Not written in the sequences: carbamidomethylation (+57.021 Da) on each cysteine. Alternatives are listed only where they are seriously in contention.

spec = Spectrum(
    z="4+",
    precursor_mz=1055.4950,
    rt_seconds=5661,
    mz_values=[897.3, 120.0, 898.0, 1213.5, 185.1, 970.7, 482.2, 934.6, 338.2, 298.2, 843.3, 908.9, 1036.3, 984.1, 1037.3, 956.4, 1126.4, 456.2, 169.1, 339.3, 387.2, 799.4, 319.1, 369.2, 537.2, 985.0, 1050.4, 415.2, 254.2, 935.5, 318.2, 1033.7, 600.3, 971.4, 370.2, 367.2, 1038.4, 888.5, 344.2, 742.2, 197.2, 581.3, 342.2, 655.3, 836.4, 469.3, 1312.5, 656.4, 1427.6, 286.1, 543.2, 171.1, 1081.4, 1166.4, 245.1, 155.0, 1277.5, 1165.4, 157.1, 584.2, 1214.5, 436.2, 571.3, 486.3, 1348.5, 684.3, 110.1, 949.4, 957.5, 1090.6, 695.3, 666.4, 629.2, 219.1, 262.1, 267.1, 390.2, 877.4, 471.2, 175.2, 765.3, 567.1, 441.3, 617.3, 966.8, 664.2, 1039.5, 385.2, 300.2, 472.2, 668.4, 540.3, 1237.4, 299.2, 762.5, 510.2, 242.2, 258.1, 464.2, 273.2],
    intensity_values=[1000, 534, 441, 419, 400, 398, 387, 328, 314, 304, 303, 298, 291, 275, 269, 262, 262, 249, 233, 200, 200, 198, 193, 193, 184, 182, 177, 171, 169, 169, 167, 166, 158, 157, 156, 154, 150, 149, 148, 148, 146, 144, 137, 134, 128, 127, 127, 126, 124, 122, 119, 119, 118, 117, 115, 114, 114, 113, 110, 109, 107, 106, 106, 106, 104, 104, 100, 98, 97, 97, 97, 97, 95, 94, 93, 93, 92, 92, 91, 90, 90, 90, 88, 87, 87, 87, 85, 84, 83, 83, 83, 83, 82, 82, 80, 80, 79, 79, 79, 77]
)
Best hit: GFHEEPQVLHYDADDGGVVLQPGMTFTIEPMLNAGDYR
Match confidence: strong, 90%
PTMs: none
Molecular formula: C187H276N48O60S2
Calculated mass: 4217.9463 Da
Error: +1.1 ppm
Matched intensity: 20%
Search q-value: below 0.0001
Neutral mass: 4217.951 Da
Annotated peaks: 110.1 H immonium, 120.0 F immonium, 175.2 y1, 338.2 y2, 342.2 b3, 471.2 b4, 510.2 y4, 581.3 y5, 695.3 y6, 877.4 b15^2, 934.6 b17^2, 984.1 b18^2, 1033.7 b19^2, 1036.3 y9, 1165.4 y10, 1213.5 b33^3, 1348.5 y25^2

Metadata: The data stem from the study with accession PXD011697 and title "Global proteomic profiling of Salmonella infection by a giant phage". The sample material stems from Salmonella phage SPN3US. Conditions of this sample: material: cells; medium: M9CA medium with glucose. The proteins had been digested by trypsin. Spectra were acquired on Orbitrap Fusion Lumos. Fragment tolerance: 0.5 m/z.